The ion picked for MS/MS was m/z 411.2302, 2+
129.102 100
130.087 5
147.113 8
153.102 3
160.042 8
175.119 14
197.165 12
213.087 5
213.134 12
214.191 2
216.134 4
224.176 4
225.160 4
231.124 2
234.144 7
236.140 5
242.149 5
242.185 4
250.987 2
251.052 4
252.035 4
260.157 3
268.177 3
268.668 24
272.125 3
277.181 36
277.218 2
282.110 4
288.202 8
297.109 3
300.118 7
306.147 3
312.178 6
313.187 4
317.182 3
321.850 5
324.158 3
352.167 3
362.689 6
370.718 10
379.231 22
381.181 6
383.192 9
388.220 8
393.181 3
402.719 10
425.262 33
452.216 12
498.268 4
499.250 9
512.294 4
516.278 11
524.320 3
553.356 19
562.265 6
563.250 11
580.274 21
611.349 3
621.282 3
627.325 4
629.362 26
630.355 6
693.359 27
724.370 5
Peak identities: 147.113: y1; 234.144: y2; 381.181: y3; 452.216: y4; 580.274: y5; 693.359: y6; 242.185: b2; 129.102: y1-H2O; 130.087: y1-NH3; 216.134: y2-H2O; 317.182: y3-CH4SO; 388.220: y4-CH4SO; 516.278: y5-CH4SO; 562.265: y5-H2O; 563.250: y5-NH3; 629.362: y6-CH4SO; 224.176: b2-H2O; 225.160: b2-NH3; 524.320: b5-CH4SO; 611.349: b6-CH4SO; 214.191: a2; 379.231: prec-CH4SO²⁺; 402.719: prec-NH3²⁺; 313.187: internal LQA
Proposed peptide: KLQAM(ox)SK, confident
Modifications: oxidation on M5
Monoisotopic mass: 820.4477 Da
Error: -2.2 ppm
Matched intensity: 51%
Backbone bonds with an ion: 6 of 6
Taxon: Legionella pneumophila
Observed mass: 820.446 Da

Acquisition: The study covers Legionella pneumophila subsp. pneumophila and Legionella pneumophila subsp. pneumophila str. Philadelphia 1. Digestion of the proteins employed trypsin. The spectra were recorded on Orbitrap Exploris 240.